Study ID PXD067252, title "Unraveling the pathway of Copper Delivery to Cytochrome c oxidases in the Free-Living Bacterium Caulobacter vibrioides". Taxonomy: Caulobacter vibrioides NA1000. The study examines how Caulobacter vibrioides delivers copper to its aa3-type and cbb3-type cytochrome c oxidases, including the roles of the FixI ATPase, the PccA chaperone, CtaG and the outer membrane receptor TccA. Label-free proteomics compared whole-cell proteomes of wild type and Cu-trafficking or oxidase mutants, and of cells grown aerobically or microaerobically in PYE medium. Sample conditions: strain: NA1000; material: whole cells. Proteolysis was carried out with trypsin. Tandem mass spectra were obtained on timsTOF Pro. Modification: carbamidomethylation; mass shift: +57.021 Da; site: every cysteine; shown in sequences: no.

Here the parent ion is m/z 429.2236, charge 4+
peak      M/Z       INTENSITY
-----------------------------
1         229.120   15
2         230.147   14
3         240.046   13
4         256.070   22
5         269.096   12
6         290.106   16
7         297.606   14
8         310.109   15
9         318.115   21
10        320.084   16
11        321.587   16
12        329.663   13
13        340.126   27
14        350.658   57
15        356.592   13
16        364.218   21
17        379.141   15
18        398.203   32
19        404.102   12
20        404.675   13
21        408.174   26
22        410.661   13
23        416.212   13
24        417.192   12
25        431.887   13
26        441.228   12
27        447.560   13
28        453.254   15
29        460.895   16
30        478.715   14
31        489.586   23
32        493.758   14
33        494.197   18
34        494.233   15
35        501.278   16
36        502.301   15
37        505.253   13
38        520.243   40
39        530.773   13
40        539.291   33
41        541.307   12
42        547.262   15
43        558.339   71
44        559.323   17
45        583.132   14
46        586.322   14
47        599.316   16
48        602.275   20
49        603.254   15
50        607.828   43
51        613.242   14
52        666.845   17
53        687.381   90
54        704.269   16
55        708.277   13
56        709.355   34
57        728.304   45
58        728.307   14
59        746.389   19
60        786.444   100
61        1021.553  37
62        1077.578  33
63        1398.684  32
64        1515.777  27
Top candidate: ISPSDHGPHVETGKPR
Confidence in the match: good
Close rivals: none found
Elemental formula: C73H116N24O24 | Calculated mass: 1712.8594 Da | Mass error: +3.4 ppm | Share of listed intensity explained: 36% | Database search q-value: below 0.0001 | Protein match: DUF2939 domain-containing protein (CCNA_01828, A0A0H3C8W7) | Location: 121-136 | Organism: Caulobacter vibrioides | Order not shown by the fragments: I1-S2, P3-D5, G7-H9, T12-R16
Peak annotations: y5 = 558.339 | y6 = 687.381 | y7 = 786.444 | y10 = 1077.578 | y10²⁺ = 539.291 | y11²⁺ = 607.828 | y14³⁺ = 505.253 | y5-NH3 = 541.307 | y8-H2O²⁺ = 453.254 | y10-NH3²⁺ = 530.773 | y11-NH3²⁺ = 599.316 | y13-H2O = 1398.684 | int SDH = 340.126 | int ETGK = 416.212 | int PSDHG = 494.197